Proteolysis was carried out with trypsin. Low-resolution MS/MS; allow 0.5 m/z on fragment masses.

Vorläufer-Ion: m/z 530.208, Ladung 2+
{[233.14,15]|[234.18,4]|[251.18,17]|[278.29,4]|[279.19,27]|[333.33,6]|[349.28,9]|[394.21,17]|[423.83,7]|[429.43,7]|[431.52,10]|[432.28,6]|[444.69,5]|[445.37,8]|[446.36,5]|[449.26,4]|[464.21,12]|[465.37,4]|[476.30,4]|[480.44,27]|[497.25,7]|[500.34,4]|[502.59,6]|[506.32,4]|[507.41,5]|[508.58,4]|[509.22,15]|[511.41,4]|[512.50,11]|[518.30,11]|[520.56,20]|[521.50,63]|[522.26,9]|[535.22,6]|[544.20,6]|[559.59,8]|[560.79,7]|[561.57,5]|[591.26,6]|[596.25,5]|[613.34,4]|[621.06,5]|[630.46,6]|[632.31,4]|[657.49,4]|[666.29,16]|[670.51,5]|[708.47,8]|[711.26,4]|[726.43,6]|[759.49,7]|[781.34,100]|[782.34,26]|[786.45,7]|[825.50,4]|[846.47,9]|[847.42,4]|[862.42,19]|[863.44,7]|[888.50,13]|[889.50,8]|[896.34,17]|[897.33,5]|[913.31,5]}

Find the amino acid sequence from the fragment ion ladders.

Precursor at m/z 530.208 and 2+, hence neutral mass 1058.401 Da.

We read the y series from the C-terminus, starting from water plus a proton (19.018):
y2 278.29: +259.27 = a gap that fits C(+57.02) + V, or K/Q + M (order open)
y3 349.28: +70.99 = A
y4 464.21: +114.93 = D
y5 535.22: +71.01 = A
y6 666.29: +131.07 = M
y7 781.34: +115.05 = D
y8 896.34: +115.00 = D
From the final y ion to the whole peptide (MH+): 163.07 = Y

b series | from N-terminus | start H+ (1.007):
b2 279.19: +278.18 = a gap that fits D + Y, or F + M, or M + M(+15.99) (order open)
b3 394.21: +115.02 = D
b5 596.25: +202.04 = a gap that fits A + M, or D + S, or T + T (order open)
b6 711.26: +115.01 = D
b7 782.34: +71.08 = A
b8 913.31: +130.97 = M
From the end of the b ladder to the whole peptide (MH+, less water): 128.09 = K/Q

For the matched peptide, YDDMADAMK, the calculated mass is 1058.405 Da. These steps cannot tell K from Q.

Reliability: confident, 99%
What each peak is: 278.29: y2; 349.28: y3; 464.21: y4; 535.22: y5; 666.29: y6; 781.34: y7; 896.34: y8; 279.19: b2; 394.21: b3; 596.25: b5; 711.26: b6; 782.34: b7; 913.31: b8; 518.30: y5-NH3; 251.18: a2; 497.25: a4; 521.50: p-H2O 2+; 465.37: y4 isotope; 897.33: y8 isotope